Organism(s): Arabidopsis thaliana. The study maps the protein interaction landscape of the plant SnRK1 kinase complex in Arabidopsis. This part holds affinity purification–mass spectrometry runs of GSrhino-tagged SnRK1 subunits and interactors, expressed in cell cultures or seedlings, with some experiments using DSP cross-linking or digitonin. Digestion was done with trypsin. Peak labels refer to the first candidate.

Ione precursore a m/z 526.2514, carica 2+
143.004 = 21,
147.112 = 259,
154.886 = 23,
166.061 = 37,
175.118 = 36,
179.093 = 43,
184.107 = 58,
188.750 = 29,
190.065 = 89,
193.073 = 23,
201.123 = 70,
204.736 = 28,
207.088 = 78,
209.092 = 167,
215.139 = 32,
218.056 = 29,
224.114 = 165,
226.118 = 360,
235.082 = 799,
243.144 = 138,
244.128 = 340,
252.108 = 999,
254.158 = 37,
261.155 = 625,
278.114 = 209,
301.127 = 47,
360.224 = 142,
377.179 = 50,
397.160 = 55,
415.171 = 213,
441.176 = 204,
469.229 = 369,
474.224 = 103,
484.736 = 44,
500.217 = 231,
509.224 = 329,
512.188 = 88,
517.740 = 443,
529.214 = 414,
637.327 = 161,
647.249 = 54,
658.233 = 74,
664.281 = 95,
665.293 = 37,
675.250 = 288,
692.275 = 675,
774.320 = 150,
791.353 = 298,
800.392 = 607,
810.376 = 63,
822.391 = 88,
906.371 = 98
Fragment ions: b2+ (252.108); b2-NH3+ (235.082); b5+ (692.275); y2+ (261.155); y6+ (800.392); precursor-NH3++ (517.740); b4+ (529.214); y7++ (469.229); y2-NH3+ (244.128); b5-NH3+ (675.250); y1+ (147.112); b3+ (415.171); internal YN (278.114); internal YNY (441.176); a2+ (224.114); y5+ (637.327); b6-NH3+ (774.320); y3+ (360.224); y2-H2O+ (243.144); a5+ (664.281); b4-NH3+ (512.188); b3-H2O+ (397.160); internal NYV (377.179); internal HY (301.127)
Ranked matches:
- NHYNYVNK (confidence 0.99)
Elemental formula: C47H66N14O14; Calculated monoisotopic mass: 1050.4883 Da; Error: -0.0 ppm; Bonds covered: 7 of 7; From protein: (thale cress) hypothetical protein (AT9943_LOCUS12798, A0A7G2EVC9); Residues: 84-91; Species: Arabidopsis thaliana